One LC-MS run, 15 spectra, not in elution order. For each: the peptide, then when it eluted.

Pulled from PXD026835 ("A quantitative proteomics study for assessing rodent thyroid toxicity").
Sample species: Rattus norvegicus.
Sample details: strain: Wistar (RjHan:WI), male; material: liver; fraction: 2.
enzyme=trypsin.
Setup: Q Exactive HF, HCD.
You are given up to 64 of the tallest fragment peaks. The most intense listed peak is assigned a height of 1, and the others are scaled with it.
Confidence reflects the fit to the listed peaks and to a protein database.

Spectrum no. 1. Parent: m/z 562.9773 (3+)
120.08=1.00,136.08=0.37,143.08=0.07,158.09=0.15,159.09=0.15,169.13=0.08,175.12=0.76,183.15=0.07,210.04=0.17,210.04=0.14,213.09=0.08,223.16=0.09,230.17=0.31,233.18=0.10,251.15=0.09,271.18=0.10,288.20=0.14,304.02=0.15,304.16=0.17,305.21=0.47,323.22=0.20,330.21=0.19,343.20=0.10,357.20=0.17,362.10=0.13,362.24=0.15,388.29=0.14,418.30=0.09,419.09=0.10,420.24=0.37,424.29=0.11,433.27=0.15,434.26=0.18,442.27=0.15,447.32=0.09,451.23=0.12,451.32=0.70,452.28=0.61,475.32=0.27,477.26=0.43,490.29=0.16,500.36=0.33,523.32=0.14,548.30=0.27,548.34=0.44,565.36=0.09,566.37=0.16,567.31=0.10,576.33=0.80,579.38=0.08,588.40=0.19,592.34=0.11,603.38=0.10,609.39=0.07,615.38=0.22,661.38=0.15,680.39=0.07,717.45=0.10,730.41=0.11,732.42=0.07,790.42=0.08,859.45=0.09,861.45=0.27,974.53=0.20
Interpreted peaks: 175.12 y1+; 288.20 y2+; 500.36 y4+; 615.38 y5+; 730.41 y6+; 861.45 y7+; 974.53 y8+; 420.24 b1+; 477.26 b2+; 576.33 b3+; 357.20 b4++; 158.09 y1-NH3+; 271.18 y2-NH3+; 548.34 a3+; 362.10 internal MDD; 305.21 whole tag
Proposed peptide: (tmtpro)-DGVHLMDDIVIR (99%)
Retention time: 79.5 min

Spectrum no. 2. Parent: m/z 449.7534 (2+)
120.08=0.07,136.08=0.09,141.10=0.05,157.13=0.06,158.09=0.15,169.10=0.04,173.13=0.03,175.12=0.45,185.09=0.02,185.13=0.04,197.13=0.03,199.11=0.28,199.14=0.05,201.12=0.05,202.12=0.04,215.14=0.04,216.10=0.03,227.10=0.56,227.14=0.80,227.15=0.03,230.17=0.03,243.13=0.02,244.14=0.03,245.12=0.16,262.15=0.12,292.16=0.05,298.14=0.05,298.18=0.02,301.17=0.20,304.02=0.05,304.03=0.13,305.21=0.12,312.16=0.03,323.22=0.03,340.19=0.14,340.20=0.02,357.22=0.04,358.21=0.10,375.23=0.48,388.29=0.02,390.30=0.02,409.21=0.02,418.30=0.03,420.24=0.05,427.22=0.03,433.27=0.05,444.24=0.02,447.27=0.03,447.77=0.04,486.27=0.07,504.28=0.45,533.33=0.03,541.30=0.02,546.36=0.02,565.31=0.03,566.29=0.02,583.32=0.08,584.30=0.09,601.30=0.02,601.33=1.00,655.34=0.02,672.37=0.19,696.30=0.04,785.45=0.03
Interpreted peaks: 175.12 y1+; 262.15 y2+; 375.23 y3+; 504.28 y4+; 601.33 y5+; 301.17 y5++; 672.37 y6+; 785.45 y7+; 227.14 b2+; 298.18 b3+; 158.09 y1-NH3+; 244.14 y2-H2O+; 245.12 y2-NH3+; 357.22 y3-H2O+; 358.21 y3-NH3+; 486.27 y4-H2O+; 583.32 y5-H2O+; 584.30 y5-NH3+; 292.16 y5-H2O++; 655.34 y6-NH3+; 199.14 a2+; 141.10 internal AP-CO; 157.13 internal LA-CO; 169.10 internal AP; 173.13 internal LS-CO; 185.13 internal LA; 199.11 internal PE-CO; 201.12 internal LS; 215.14 internal EL-CO; 227.10 internal PE; 243.13 internal EL; 298.14 internal APE; 340.19 internal PEL; 427.22 internal PELS
Proposed peptide: (ac)-ALAPELSR (99%)
Retention time: 65.0 min

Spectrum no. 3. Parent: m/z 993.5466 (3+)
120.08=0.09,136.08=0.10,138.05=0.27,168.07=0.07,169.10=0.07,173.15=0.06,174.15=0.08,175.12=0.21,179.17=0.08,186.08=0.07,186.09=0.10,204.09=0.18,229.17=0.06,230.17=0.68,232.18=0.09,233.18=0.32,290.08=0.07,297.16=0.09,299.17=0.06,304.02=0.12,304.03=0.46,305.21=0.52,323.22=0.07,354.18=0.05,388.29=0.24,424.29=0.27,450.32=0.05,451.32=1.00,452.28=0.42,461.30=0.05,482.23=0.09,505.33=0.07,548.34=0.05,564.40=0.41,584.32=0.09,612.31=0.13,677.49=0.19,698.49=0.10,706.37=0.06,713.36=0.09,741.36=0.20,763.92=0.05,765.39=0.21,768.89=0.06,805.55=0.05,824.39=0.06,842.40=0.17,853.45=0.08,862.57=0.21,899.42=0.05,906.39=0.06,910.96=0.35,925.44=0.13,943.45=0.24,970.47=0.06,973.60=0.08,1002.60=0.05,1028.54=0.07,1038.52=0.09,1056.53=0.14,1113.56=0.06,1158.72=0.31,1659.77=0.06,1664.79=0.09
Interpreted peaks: 451.32 y1+; 564.40 y2+; 677.49 y3+; 805.55 y4+; 862.57 y5+; 1158.72 y8+; 452.28 b1+; 612.31 b2+; 741.36 b3+; 842.40 b4+; 943.45 b5+; 1056.53 b6+; 1113.56 b7+; 853.45 b9++; 910.96 b10++; 973.60 y6-NH3+; 824.39 b4-H2O+; 925.44 b5-H2O+; 1038.52 b6-H2O+; 424.29 a1+; 584.32 a2+; 713.36 a3+; 1028.54 a6+; 169.10 internal PA; 186.09 internal QG; 290.08 internal C(cam)E; 297.16 internal PAQ; 299.17 internal GQL; 354.18 internal PAQG; 482.23 internal PAQGQ; 548.34 internal K(tmtpro)D; 765.39 internal GC(cam)K(tmtpro)D; 120.08 immonium F; 305.21 whole tag
Proposed peptide: (tmtpro)-FC(cam)ETTIGC(cam)K(tmtpro)DPAQGQLLK(tmtpro) (99%)
Retention time: 77.4 min

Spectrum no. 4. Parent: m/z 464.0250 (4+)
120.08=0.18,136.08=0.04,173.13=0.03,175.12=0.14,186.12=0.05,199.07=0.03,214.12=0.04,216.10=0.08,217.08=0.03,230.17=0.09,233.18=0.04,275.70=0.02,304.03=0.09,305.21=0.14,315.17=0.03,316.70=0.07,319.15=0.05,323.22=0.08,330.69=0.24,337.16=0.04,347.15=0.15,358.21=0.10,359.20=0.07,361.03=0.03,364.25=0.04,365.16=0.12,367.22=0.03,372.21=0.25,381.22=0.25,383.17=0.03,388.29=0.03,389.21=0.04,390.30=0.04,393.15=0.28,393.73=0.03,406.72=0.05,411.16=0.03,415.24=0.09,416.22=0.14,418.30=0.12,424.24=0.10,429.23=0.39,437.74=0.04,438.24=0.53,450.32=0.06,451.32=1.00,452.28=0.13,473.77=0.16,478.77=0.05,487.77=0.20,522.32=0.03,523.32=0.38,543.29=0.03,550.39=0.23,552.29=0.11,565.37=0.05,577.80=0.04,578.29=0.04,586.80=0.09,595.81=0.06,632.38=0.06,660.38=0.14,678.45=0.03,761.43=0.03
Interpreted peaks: 451.32 y1+; 550.39 y2+; 275.70 y2++; 452.28 b1+; 523.32 b2+; 660.38 b3+; 330.69 b3++; 761.43 b4+; 381.22 b4++; 438.24 b5++; 487.77 b6++; 552.29 b7++; 595.81 b8++; 372.21 b4-H2O++; 429.23 b5-H2O++; 478.77 b6-H2O++; 543.29 b7-H2O++; 586.80 b8-H2O++; 632.38 a3+; 186.12 internal NV-CO; 199.07 internal ES-H2O; 214.12 internal NV; 216.10 internal TN; 217.08 internal ES; 315.17 internal TNV; 120.08 immonium F; 305.21 whole tag
Proposed peptide: (tmtpro)-FAHTNVESLVK(tmtpro) (99%)
Retention time: 66.4 min

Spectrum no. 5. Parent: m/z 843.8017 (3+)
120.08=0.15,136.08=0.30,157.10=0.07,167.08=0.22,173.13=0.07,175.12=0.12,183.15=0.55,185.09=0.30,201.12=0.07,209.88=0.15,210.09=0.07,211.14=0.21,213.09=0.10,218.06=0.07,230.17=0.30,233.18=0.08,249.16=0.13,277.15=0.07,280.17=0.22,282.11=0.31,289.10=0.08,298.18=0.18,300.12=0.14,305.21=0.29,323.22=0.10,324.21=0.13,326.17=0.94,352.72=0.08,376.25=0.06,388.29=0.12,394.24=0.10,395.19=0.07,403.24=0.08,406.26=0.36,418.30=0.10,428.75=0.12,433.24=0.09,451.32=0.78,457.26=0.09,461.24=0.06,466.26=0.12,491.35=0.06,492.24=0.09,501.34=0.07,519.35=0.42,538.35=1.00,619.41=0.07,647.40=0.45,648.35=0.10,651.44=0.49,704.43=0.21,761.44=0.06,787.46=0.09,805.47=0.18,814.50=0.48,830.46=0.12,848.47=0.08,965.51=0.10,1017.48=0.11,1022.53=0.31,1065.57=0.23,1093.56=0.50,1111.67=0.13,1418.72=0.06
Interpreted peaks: 451.32 y1+; 538.35 y2+; 651.44 y3+; 814.50 y4+; 1111.67 y7+; 406.26 b1+; 519.35 b2+; 647.40 b3+; 704.43 b4+; 805.47 b5+; 965.51 b6+; 1022.53 b7+; 1093.56 b8+; 1418.72 b11+; 501.34 b2-H2O+; 787.46 b5-H2O+; 491.35 a2+; 619.41 a3+; 1065.57 a8+; 157.10 internal PS-CO; 167.08 internal PS-H2O; 173.13 internal SI-CO; 183.15 internal PI-CO; 185.09 internal PS; 201.12 internal SI; 211.14 internal PI; 213.09 internal DP; 218.06 internal C(cam)G; 249.16 internal IY-CO; 277.15 internal IY; 280.17 internal PSI-H2O; 282.11 internal DPS-H2O; 289.10 internal C(cam)GA; 298.18 internal PSI; 300.12 internal DPS; 326.17 internal PID; 461.24 internal PSIY; 136.08 immonium Y; 305.21 whole tag
Proposed peptide: (tmtpro)-TLQGTC(cam)GAPIDPSIYLSK(tmtpro) (99%)
Retention time: 94.2 min

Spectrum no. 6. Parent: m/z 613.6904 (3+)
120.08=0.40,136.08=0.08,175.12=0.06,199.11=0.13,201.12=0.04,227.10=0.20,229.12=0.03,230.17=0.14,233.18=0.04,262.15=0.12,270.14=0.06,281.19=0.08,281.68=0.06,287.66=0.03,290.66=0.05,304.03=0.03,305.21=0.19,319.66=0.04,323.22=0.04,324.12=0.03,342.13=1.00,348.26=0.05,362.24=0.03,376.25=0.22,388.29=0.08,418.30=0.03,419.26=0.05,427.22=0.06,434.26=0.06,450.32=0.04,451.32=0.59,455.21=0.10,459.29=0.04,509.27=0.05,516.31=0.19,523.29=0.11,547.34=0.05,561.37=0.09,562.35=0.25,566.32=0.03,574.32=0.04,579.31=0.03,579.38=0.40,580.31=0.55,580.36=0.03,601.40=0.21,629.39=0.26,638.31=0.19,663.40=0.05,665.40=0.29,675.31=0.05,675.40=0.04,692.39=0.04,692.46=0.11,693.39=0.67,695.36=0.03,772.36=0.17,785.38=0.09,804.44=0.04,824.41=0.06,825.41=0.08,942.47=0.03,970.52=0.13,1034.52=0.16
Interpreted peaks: 451.32 y1+; 579.38 y2+; 692.46 y3+; 376.25 b1+; 523.29 b2+; 580.31 b3+; 693.39 b4+; 1034.52 b7+; 561.37 y2-H2O+; 562.35 y2-NH3+; 281.68 y2-NH3++; 516.31 y6-H2O++; 459.29 b2-CH4SO+; 629.39 b4-CH4SO+; 970.52 b7-CH4SO+; 348.26 a1+; 665.40 a4+; 324.12 internal PED-H2O; 342.13 internal PED; 455.21 internal LPED; 305.21 whole tag
Proposed peptide: (tmtpro)-AM(ox)GLPEDLIQK(tmtpro) (99%)
Retention time: 80.5 min

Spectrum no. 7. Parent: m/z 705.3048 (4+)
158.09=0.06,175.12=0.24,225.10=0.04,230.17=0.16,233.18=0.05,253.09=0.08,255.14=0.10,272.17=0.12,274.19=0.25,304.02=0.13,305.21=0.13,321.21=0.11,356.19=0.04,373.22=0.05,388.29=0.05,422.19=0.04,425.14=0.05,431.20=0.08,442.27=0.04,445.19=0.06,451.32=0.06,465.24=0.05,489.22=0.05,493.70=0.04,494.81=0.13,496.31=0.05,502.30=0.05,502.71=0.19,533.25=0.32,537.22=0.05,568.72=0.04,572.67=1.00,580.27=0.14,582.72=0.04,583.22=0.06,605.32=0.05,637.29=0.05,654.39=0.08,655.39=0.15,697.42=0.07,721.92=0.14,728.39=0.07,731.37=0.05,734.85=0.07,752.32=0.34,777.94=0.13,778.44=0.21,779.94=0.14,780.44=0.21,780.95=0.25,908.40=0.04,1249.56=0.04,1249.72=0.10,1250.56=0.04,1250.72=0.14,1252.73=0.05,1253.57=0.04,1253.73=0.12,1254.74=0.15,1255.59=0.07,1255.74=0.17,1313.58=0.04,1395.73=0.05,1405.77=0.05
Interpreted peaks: 175.12 y1+; 272.17 y2+; 373.22 y3+; 533.25 y4+; 605.32 y7++; 734.85 y10++; 465.24 b1+; 580.27 b2+; 637.29 b3+; 752.32 b4+; 445.19 b5++; 502.71 b6++; 582.72 b7++; 158.09 y1-NH3+; 255.14 y2-NH3+; 356.19 y3-NH3+; 493.70 b6-H2O++; 425.14 internal DGDH; 305.21 whole tag
Proposed peptide: (tmtpro)-C(cam)DGDHDC(cam)ADGSDEK(tmtpro)DC(cam)TPR (99%)
Retention time: 32.6 min

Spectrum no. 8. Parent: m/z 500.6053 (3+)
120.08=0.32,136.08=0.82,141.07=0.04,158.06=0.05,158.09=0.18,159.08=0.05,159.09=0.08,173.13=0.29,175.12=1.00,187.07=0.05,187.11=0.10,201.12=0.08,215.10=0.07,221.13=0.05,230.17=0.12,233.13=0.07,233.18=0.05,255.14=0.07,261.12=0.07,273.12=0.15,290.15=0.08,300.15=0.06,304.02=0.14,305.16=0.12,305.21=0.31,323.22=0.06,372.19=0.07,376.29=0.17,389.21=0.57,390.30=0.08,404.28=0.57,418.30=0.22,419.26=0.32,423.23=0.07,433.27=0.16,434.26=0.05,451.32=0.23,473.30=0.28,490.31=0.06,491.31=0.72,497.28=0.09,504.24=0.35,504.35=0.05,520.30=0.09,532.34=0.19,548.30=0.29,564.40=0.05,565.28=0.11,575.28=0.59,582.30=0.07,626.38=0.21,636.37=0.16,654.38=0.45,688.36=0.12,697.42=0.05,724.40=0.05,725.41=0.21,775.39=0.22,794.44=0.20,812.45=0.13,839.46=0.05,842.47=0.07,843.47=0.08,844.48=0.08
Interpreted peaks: 175.12 y1+; 290.15 y2+; 389.21 y3+; 504.24 y4+; 575.28 y5+; 688.36 y6+; 775.39 y7+; 404.28 b1+; 491.31 b2+; 654.38 b3+; 725.41 b4+; 812.45 b5+; 158.09 y1-NH3+; 273.12 y2-NH3+; 372.19 y3-NH3+; 473.30 b2-H2O+; 636.37 b3-H2O+; 794.44 b5-H2O+; 376.29 a1+; 626.38 a3+; 697.42 a4+; 141.07 internal AS-H2O; 159.08 internal AS; 173.13 internal SL-CO; 187.07 internal AD; 187.11 internal DV-CO; 201.12 internal SL; 215.10 internal DV; 300.15 internal LAD; 136.08 immonium Y; 305.21 whole tag
Proposed peptide: (tmtpro)-VSYASLADVDR (99%)
Retention time: 70.3 min

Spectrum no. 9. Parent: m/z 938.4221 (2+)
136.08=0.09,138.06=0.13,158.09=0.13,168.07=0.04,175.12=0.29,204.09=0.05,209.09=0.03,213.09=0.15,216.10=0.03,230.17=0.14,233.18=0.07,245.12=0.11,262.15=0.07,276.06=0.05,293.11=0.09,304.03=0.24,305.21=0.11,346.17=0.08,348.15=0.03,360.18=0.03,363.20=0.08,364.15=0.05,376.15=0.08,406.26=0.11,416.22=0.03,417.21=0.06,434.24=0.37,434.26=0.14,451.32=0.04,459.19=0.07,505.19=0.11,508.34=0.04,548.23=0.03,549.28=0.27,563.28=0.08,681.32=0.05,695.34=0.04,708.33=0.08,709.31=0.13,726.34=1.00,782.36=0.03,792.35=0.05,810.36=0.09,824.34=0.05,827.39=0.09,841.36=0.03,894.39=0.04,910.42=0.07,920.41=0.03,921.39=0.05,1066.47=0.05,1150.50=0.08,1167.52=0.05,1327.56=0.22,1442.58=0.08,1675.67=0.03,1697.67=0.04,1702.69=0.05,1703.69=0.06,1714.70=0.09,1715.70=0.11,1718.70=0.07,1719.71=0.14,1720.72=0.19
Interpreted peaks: 175.12 y1+; 262.15 y2+; 363.20 y3+; 434.24 y4+; 563.28 y5+; 726.34 y6+; 841.36 y7+; 1066.47 y9+; 1167.52 y10+; 1327.56 y11+; 434.26 b1+; 549.28 b2+; 709.31 b3+; 810.36 b4+; 1150.50 b7+; 158.09 y1-NH3+; 245.12 y2-NH3+; 346.17 y3-NH3+; 416.22 y4-H2O+; 417.21 y4-NH3+; 708.33 y6-H2O+; 824.34 y7-NH3+; 792.35 b4-H2O+; 920.41 b5-H2O+; 921.39 b5-NH3+; 406.26 a1+; 681.32 a3+; 782.36 a4+; 213.09 internal PD; 276.06 internal DC(cam); 293.11 internal YE; 364.15 internal YEA; 376.15 internal PDY; 505.19 internal PDYE; 136.08 immonium Y; 305.21 whole tag
Proposed peptide: (tmtpro)-EDC(cam)TQPDYEATSR (99%)
Retention time: 39.5 min

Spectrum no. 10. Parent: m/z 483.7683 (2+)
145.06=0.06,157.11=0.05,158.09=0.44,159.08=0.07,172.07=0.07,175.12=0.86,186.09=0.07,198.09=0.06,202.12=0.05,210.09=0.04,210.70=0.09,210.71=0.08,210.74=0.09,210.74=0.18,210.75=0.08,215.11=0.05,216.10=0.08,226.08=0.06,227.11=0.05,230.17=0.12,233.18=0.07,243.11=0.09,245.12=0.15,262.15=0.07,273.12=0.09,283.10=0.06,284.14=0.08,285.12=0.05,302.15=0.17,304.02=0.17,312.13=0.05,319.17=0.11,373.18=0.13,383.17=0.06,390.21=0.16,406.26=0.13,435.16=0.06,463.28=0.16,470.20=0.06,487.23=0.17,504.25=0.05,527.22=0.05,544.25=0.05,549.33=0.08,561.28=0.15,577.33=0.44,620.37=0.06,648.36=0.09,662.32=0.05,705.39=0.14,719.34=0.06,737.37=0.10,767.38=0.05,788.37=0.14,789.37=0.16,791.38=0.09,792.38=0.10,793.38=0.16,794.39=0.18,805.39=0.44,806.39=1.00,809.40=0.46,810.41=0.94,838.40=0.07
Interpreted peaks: 175.12 y1+; 262.15 y2+; 319.17 y3+; 390.21 y4+; 504.25 y5+; 561.28 y6+; 406.26 b1+; 463.28 b2+; 577.33 b3+; 648.36 b4+; 705.39 b5+; 157.11 y1-H2O+; 158.09 y1-NH3+; 245.12 y2-NH3+; 302.15 y3-NH3+; 373.18 y4-NH3+; 487.23 y5-NH3+; 544.25 y6-NH3+; 549.33 a3+; 620.37 a4+; 198.09 internal AGS-H2O; 216.10 internal AGS; 243.11 internal GNA
Proposed peptide: (tmtpro)-TGNAGSR (99%)
Retention time: 13.0 min

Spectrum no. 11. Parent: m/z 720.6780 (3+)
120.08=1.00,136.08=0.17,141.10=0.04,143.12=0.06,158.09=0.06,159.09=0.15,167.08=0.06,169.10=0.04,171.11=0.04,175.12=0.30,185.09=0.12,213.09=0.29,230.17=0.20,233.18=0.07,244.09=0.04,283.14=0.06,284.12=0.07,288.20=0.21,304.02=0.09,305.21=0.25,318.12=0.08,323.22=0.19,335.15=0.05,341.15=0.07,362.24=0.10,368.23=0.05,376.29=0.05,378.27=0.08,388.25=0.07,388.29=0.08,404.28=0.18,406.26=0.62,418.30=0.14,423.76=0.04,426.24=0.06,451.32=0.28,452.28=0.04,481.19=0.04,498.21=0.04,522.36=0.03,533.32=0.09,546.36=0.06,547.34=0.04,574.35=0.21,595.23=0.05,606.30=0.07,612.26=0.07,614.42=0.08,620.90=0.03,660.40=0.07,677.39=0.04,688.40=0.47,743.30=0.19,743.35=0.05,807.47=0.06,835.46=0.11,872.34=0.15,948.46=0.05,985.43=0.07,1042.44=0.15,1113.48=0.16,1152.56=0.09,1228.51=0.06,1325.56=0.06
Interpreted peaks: 175.12 y1+; 335.15 y2+; 498.21 y3+; 612.26 y4+; 743.30 y5+; 872.34 y6+; 985.43 y7+; 1042.44 y8+; 1113.48 y9+; 1228.51 y10+; 1325.56 y11+; 406.26 b1+; 574.35 b3+; 688.40 b4+; 835.46 b5+; 158.09 y1-NH3+; 318.12 y2-NH3+; 481.19 y3-NH3+; 595.23 y4-NH3+; 378.27 a1+; 546.36 a3+; 660.40 a4+; 807.47 a5+; 141.10 internal PA-CO; 143.12 internal GL-CO; 169.10 internal PA; 171.11 internal GL; 185.09 internal PD-CO; 213.09 internal PD; 244.09 internal DAG; 283.14 internal PAN; 284.12 internal PDA; 341.15 internal PDAG; 120.08 immonium F; 136.08 immonium Y; 305.21 whole tag
Proposed peptide: (tmtpro)-TPANFPDAGLEMNYC(cam)R (99%)
Retention time: 80.4 min

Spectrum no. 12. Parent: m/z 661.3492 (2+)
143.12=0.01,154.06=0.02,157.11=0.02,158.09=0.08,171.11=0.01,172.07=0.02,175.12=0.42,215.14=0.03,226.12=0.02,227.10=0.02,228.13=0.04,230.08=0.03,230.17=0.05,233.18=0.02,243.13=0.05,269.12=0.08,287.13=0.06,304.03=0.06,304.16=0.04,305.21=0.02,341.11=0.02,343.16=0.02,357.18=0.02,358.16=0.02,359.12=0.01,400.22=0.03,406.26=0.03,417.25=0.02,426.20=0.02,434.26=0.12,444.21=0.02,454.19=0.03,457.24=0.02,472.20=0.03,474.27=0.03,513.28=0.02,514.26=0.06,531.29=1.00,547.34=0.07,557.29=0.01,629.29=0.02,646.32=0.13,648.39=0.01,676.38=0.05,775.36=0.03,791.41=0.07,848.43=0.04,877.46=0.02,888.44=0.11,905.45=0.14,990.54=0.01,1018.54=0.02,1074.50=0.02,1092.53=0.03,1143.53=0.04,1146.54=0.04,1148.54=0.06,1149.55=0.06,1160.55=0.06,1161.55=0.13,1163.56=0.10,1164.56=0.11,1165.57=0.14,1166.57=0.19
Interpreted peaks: 175.12 y1+; 304.16 y2+; 417.25 y3+; 474.27 y4+; 531.29 y5+; 646.32 y6+; 775.36 y7+; 888.44 y8+; 434.26 b1+; 547.34 b2+; 676.38 b3+; 791.41 b4+; 848.43 b5+; 905.45 b6+; 1018.54 b7+; 157.11 y1-H2O+; 158.09 y1-NH3+; 287.13 y2-NH3+; 400.22 y3-NH3+; 457.24 y4-NH3+; 513.28 y5-H2O+; 514.26 y5-NH3+; 629.29 y6-NH3+; 406.26 a1+; 648.39 a3+; 877.46 a6+; 990.54 a7+; 143.12 internal GL-CO; 171.11 internal GL; 215.14 internal LE-CO; 228.13 internal GGL; 230.08 internal DGG; 243.13 internal LE; 343.16 internal DGGL; 357.18 internal GGLE; 358.16 internal LED; 359.12 internal EDGG; 305.21 whole tag
Proposed peptide: (tmtpro)-ELEDGGLER (99%)
Retention time: 49.5 min

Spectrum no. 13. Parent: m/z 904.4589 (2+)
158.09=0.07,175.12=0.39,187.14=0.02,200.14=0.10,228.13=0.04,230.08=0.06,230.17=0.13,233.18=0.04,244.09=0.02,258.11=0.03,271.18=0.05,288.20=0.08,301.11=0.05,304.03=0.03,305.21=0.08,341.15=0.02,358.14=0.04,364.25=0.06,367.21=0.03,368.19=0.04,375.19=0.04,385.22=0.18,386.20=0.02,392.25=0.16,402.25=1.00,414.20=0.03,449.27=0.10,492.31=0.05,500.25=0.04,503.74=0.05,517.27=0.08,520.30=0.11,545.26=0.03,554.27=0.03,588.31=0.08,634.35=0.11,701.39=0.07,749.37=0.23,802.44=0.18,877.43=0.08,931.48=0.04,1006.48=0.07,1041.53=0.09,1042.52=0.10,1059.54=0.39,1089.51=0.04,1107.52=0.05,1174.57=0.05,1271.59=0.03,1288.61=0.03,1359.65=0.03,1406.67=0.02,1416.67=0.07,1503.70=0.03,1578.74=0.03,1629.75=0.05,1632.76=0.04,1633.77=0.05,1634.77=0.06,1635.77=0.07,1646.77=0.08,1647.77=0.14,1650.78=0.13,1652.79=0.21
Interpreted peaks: 175.12 y1+; 288.20 y2+; 402.25 y3+; 517.27 y4+; 588.31 y5+; 701.39 y6+; 802.44 y7+; 931.48 y8+; 1059.54 y9+; 1174.57 y10+; 1288.61 y11+; 1359.65 y12+; 1416.67 y13+; 392.25 b1+; 449.27 b2+; 520.30 b3+; 634.35 b4+; 749.37 b5+; 877.43 b6+; 1006.48 b7+; 1107.52 b8+; 1406.67 b11+; 158.09 y1-NH3+; 271.18 y2-NH3+; 385.22 y3-NH3+; 500.25 y4-NH3+; 1041.53 y9-H2O+; 1042.52 y9-NH3+; 1271.59 y11-NH3+; 1089.51 b8-H2O+; 364.25 a1+; 492.31 a3+; 200.14 internal NI-CO; 228.13 internal NI; 230.08 internal ND; 244.09 internal DQ; 258.11 internal QE; 301.11 internal AND; 358.14 internal NDQ; 414.20 internal LADN; 305.21 whole tag
Proposed peptide: (tmtpro)-SGANDQETLADNIR (99%)
Retention time: 50.8 min

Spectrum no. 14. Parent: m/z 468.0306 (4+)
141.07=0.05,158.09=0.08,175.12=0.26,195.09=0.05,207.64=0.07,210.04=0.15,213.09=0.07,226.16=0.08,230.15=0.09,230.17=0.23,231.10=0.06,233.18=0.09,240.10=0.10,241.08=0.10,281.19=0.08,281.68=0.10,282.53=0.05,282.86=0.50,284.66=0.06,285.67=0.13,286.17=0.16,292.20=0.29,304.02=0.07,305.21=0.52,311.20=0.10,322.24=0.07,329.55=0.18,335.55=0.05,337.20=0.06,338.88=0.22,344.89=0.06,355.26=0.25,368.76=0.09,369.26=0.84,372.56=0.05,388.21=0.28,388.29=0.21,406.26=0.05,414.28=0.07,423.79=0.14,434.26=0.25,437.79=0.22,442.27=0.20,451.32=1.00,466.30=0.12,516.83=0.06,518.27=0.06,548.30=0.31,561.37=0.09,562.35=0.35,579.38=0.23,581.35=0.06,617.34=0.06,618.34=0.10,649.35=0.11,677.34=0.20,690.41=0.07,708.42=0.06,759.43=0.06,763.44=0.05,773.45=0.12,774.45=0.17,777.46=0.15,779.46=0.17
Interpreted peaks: 451.32 y1+; 226.16 y1++; 579.38 y2+; 708.42 y3+; 369.26 b1++; 437.79 b2++; 292.20 b2+++; 466.30 b3++; 311.20 b3+++; 516.83 b4++; 344.89 b4+++; 581.35 b5++; 561.37 y2-H2O+; 562.35 y2-NH3+; 281.68 y2-NH3++; 690.41 y3-H2O+; 305.21 whole tag
Proposed peptide: (tmtpro)-K(tmtpro)HGTEEQK(tmtpro) (99%)
Retention time: 29.2 min

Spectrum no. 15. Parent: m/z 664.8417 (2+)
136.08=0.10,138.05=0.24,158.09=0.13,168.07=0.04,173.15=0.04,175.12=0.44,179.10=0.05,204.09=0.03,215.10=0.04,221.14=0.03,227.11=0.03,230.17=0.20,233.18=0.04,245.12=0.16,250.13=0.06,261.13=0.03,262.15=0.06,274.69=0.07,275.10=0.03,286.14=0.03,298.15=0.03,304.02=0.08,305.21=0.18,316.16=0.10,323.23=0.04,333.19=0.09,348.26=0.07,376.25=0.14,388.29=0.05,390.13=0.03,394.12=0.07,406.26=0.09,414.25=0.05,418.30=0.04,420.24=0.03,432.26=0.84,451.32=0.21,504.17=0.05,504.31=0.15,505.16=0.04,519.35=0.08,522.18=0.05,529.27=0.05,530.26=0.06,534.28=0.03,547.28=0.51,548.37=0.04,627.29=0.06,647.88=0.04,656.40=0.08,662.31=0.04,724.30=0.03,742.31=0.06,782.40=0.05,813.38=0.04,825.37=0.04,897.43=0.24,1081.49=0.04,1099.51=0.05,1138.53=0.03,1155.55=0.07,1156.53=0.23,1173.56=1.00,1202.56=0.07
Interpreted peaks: 175.12 y1+; 262.15 y2+; 333.19 y3+; 432.26 y4+; 547.28 y5+; 662.31 y6+; 825.37 y7+; 376.25 b1+; 504.31 b2+; 782.40 b4+; 897.43 b5+; 158.09 y1-NH3+; 245.12 y2-NH3+; 316.16 y3-NH3+; 414.25 y4-H2O+; 529.27 y5-H2O+; 530.26 y5-NH3+; 348.26 a1+; 215.10 internal DV; 286.14 internal DVA; 394.12 internal YDD; 522.18 internal QYDD; 136.08 immonium Y; 305.21 whole tag
Proposed peptide: (tmtpro)-AQYDDVASR (99%)
Retention time: 38.2 min